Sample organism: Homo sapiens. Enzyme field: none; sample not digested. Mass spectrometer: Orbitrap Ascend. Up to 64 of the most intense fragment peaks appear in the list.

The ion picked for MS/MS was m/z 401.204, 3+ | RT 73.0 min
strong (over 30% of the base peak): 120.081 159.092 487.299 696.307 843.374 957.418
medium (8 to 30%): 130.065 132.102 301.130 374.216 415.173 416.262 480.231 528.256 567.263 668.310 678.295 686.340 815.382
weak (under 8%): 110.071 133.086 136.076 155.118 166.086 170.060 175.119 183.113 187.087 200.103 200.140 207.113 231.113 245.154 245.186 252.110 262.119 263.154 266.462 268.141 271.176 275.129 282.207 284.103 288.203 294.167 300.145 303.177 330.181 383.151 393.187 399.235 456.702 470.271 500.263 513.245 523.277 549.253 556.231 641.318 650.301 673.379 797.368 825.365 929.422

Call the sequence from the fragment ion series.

With a charge of 3+, the precursor at m/z 401.204 amounts to 1200.590 Da as a neutral molecule.

We read the b series from the N-terminus, starting from a proton (1.007):
b2 294.167: +293.160 = maybe H + R; order not shown
b? 480.231: +186.064 = maybe W, or A + D, or E + G; order not shown
b? 567.263: +87.032 = S
b? 696.307: +129.044 = E
b? 843.374: +147.067 = F
b? 957.418: +114.044 = N
Last b -> MH+ - H2O (whole peptide): 226.17 = perhaps L/I + L/I

What the steps support is (293.160 Da)(186.064 Da)SEFN(226.17 Da); they leave the rest open.

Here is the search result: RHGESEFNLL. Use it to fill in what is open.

293.160 = RH (calculated 293.160)
186.064 = GE (calculated 186.064)
226.17 = LL (calculated 226.168)
The peptide's calculated mass is 1200.589 Da.

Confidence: firm, 99%
Peak identities:
- b6, 696.307
- b7, 843.374
- b8, 957.418
- Imm-F, 120.081
- a6, 668.310
- a7, 815.382
- b5, 567.263
- b6-H2O, 678.295
- b4, 480.231
- y1, 132.102
- a8, 929.422
- internal-FN, 262.119
- b7-H2O, 825.365
- b2, 294.167
- b5-H2O, 549.253
- b5-H2O^2, 275.129
- Imm-H, 110.071
- y2, 245.186
Probably co-isolated: YHNLWAQRL [z=3] - y2 288.203, b2 301.130, b3 415.173, y3 416.262, y4 487.299, b4 528.256, y5 673.379